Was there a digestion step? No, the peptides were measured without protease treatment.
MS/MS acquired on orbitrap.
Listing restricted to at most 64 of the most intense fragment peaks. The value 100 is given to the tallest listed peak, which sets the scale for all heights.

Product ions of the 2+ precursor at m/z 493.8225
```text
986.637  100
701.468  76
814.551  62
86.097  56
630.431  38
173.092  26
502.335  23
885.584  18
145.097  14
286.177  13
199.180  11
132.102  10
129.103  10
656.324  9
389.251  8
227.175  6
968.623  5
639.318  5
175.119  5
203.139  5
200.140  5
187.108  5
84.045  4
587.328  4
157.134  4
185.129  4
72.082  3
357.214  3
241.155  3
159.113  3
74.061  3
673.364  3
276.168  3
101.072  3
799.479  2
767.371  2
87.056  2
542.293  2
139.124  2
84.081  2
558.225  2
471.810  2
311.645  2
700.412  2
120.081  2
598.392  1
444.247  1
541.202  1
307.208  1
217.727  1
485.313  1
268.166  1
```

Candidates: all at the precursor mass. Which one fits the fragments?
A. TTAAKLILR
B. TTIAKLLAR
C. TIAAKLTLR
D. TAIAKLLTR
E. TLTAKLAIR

Option D, TAIAKLLTR. The matched b and y ions number 2 for A, 2 for B, 10 for C, 13 for D and 2 for E.

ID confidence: 0.99
What each peak is: precursor 986.637; y6 701.468; y7 814.551; immonium L/I 86.097; y5 630.431; b2 173.092; y4 502.335; y8 885.584; a2 145.097; b3 286.177; LL-CO internal 199.180; y3 389.251; LL internal 227.175; y1 175.119; AK internal 200.140; AI-CO internal 157.134; AI internal 185.129; b4 357.214; a1 74.061; y2 276.168; immonium K-NH3 84.081; b6 598.392; y5-NH3(2+) 307.208; b5 485.313; b3-H2O 268.166